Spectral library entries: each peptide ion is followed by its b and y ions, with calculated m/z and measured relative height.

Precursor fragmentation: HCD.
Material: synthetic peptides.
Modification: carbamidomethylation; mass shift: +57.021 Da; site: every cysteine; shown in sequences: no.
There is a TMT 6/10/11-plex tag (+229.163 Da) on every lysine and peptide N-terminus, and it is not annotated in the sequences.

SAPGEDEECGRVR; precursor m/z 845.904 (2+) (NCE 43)
  317.2022	100 b1
  388.2393	81 b2
  786.3831	39 b6
  175.1190	27 y1
  905.4258	16 y7
  671.3562	15 b5
  652.2884	14 y11^2+
  915.4257	13 b7
  709.3144	12 b11^2+
  647.3406	11 y5
  274.1874	8 y2
  776.3832	8 y6
  1044.4683	8 b8
  487.3099	6 y4
  430.2885	5 y3
  542.3136	5 b4

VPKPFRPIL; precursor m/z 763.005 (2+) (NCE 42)
  329.2386	100 b1
  1196.7717	91 y8
  598.8895	46 y8^2+
  742.4610	26 y6
  342.2387	11 y3
  592.3894	11 b6^2+
  498.3398	7 y4
  783.5493	6 b3
  514.3389	5 b5^2+
  640.9158	3 b7^2+
  645.4083	3 y5
  1027.6704	3 b5
  1099.7189	3 y7
  245.1860	2 y2
  426.2914	2 b2

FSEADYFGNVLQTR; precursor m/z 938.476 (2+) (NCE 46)
  779.3773	100 b5
  175.1190	40 y1
  377.2386	32 b1
  593.3132	30 b3
  942.4406	24 b6
  464.2707	19 b2
  664.3503	13 b4
  276.1666	11 y2
  1097.5739	11 y9
  517.3093	7 y4
  404.2252	6 y3
  1146.5305	6 b8
  1089.5090	5 b7
  616.3777	4 y5
  787.4421	4 y7
  1260.5735	4 b9
  934.5105	3 y8
  730.4206	2 y6
  1212.6007	1 y10
  1283.6378	1 y11

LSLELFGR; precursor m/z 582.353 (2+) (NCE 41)
  672.4130	100 b4
  175.1190	38 y1
  785.4970	36 b5
  821.4516	33 y7
  492.2929	30 y4
  430.2863	25 b2
  543.3704	24 b3
  343.2543	22 b1
  232.1404	9 y2
  379.2088	8 y3
  734.4196	8 y6
  621.3355	6 y5
  932.5654	5 b6